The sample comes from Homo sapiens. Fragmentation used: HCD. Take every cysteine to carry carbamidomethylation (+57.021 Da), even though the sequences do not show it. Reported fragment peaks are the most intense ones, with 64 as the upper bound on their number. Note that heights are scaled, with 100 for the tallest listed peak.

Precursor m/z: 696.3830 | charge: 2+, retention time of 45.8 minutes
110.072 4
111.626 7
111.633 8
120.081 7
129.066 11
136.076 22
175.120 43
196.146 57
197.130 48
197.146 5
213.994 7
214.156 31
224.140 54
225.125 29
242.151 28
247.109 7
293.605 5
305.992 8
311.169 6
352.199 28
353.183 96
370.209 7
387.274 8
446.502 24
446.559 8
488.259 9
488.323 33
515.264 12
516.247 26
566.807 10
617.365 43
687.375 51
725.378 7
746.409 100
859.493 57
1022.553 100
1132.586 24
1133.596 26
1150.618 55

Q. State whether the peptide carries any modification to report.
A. None.

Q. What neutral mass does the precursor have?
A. Neutral mass: 1390.751 Da; formula: (m/z − 1.00728) × 2.

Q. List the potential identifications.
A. QLQYLEETLVR 0.99

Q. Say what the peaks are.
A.
746.409,y6
1022.553,y8
353.183,b3-17
859.493,y7
1150.618,y9
224.140,b2-18
687.375,prec-18(2+)
617.365,y5
175.120,y1
488.323,y4
214.156,a2
225.125,b2-17
242.151,b2
352.199,b3-18
516.247,b4-17
1133.596,y9-17
136.076,immonium Y
515.264,b4-18
566.807,y9-18(2+)
387.274,y3
370.209,b3

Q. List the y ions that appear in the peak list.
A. y1, y3, y4, y5, y6, y7, y8 and y9.

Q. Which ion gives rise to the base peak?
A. You are looking at y6 at m/z 746.409, which corresponds to the last 6 residues (EETLVR), charge 1+.

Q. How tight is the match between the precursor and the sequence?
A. The calculated m/z comes out at 696.3801, for an error of +4.2 ppm.

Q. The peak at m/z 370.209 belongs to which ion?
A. The ion observed at m/z 370.209 is b3. It represents the first 3 residues (QLQ), charge 1+.